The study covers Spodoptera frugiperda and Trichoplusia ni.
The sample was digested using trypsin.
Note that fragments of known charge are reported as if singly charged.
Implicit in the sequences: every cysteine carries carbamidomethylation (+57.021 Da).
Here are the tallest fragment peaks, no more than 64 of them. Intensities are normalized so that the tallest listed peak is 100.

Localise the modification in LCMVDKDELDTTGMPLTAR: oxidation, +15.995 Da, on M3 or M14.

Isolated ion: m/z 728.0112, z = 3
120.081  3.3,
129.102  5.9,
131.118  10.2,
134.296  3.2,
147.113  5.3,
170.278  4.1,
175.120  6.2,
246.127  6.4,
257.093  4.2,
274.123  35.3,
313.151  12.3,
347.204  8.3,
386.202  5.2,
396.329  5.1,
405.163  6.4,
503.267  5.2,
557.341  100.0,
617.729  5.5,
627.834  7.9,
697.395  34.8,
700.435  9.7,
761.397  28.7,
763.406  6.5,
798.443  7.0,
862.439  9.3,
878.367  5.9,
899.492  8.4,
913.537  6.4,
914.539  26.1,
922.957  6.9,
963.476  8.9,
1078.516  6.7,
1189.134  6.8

The assignment to M14 agrees with y7 at 761.397, y8 at 862.439 and y9 at 963.476, while the assignment to M3 does not. The modification is on M14: LCMVDKDELDTTGM[Oxidation]PLTAR.

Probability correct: 99%
Labelled peaks: y1 = 175.120, y3 = 347.204, y5 = 557.341, y7 = 761.397, y8 = 862.439, y9 = 963.476, y10 = 1078.516, b2 = 274.123, b3 = 405.163, y7-CH4SO = 697.395, y8-CH4SO = 798.443, y9-CH4SO = 899.492, a2 = 246.127